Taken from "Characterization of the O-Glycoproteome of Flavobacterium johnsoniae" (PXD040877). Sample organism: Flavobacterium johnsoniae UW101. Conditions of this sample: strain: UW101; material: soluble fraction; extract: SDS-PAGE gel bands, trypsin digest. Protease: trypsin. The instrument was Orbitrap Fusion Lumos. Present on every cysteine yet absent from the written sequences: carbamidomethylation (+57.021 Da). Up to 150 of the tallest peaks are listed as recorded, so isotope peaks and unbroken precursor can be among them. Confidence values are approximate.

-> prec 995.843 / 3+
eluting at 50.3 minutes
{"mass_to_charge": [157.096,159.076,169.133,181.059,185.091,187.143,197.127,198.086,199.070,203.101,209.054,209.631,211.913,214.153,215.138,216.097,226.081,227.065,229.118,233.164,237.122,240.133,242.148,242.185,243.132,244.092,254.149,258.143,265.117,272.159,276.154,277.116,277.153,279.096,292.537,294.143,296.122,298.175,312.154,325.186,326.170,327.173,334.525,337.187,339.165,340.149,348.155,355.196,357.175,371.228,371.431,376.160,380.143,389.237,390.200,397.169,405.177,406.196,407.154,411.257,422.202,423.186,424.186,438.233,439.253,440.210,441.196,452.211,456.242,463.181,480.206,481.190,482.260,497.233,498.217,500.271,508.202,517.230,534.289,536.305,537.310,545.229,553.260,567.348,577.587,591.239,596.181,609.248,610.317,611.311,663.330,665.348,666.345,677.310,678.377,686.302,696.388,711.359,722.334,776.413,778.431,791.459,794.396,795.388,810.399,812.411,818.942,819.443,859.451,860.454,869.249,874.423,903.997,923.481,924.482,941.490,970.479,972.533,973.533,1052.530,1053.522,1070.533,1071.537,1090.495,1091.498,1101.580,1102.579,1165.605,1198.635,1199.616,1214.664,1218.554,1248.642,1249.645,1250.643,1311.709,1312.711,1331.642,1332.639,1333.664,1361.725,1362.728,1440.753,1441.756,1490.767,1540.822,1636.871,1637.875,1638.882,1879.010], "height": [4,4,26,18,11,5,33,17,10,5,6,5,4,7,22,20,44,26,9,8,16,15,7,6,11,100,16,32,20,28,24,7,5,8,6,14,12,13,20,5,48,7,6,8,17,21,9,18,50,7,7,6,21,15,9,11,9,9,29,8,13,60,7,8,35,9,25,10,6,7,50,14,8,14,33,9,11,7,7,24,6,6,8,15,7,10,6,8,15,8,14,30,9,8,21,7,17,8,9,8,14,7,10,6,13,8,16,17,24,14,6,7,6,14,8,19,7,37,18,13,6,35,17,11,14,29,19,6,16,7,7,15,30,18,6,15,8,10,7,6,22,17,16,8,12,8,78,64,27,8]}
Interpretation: QDLTGLTTYDQLPVELKEYIEFIEK
Match confidence: 99%
PTMs: none
Elemental formula: C137H213N29O45
Matched intensity: 63%
Backbone bonds with an ion: 13 of 24
Protein match: Adenylosuccinate synthetase (purA, A5FHR3)
Species: Flavobacterium johnsoniae
Measured neutral mass: 2984.507 Da
Order not fixed by the main ion series: Q1-D2, T4-L12, P13-V14, E24-K25
Peak labels:
244.092,b2
1636.871,y13
1637.875,y13+i
357.175,b3
326.170,internal PVE
226.081,b2-H2O
439.253,internal LPVE
1070.533,y8
197.127,internal PV
498.217,b5-NH3
258.143,y2-H2O
665.348,y5
407.154,internal YDQ
272.159,internal LTG
1638.882,y13+2i
169.133,internal PV-CO
227.065,b2-NH3
441.196,b4-NH3
276.154,y2
536.305,y4
215.138,internal LT
340.149,b3-NH3
380.143,internal TYD
265.117,internal TY
216.097,a2
941.490,y7
339.165,b3-H2O
696.388,internal PVELKE
1071.537,y8+i
819.443,y13(2+)+i
254.149,internal LTG-H2O
1198.635,y9
1440.753,y11
818.942,y13(2+)
237.122,internal TY-CO
1311.709,y10
610.317,b6-H2O
567.348,internal PVELK
389.237,y3
1218.554,b11-H2O
497.233,b5-H2O
481.190,internal TTYD
923.481,y7-H2O
778.431,y6
1091.498,b10-H2O+i
1052.530,y8-H2O
243.132,internal EL
185.091,internal TT-H2O
1090.495,b10-H2O
508.202,internal TYDQ
1331.642,b12-H2O
666.345,y5+i
500.271,internal ELKE
406.196,internal EYI
229.118,internal DL
390.200,internal IEF
440.210,b4-H2O
924.482,y7-H2O+i
279.096,internal YD
1441.756,y11+i
812.411,b8-H2O
1312.711,y10+i
553.260,internal YIEF
711.359,b7-H2O
371.228,y3-H2O
327.173,internal PVE+i
534.289,internal LKEY
242.148,internal QL
277.116,internal EF
214.153,internal QL-CO
1332.639,b12-H2O+i
537.310,y4+i
242.185,internal LK
277.153,internal YI
203.101,internal TT
187.143,internal LT-CO
159.076,internal TG